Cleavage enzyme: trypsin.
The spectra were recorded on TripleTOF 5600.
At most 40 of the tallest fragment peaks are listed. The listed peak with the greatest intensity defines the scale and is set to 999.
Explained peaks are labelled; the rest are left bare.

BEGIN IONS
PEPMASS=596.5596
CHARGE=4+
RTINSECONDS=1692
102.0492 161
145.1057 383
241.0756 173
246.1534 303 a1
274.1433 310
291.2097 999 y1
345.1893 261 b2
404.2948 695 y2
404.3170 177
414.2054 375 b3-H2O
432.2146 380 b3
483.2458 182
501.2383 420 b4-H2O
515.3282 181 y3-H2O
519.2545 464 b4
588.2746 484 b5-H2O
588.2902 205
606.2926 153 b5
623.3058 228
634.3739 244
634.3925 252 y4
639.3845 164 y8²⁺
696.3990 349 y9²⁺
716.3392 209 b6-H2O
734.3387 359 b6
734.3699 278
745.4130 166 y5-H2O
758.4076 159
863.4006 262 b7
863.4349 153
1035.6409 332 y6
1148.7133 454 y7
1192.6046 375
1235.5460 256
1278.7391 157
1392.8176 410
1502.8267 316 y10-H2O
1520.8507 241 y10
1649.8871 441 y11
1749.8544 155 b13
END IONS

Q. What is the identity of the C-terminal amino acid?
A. Lysine, symbol K.

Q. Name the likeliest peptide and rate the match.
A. [iTRAQ4plex]-EASSSQEENEIK[iTRAQ4plex]ETEIK[iTRAQ4plex] [0.99]

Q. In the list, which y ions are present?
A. y1, y2, y4, y6, y7, y8, y9, y10 and y11.

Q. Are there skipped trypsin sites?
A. 1, C-terminal to K12.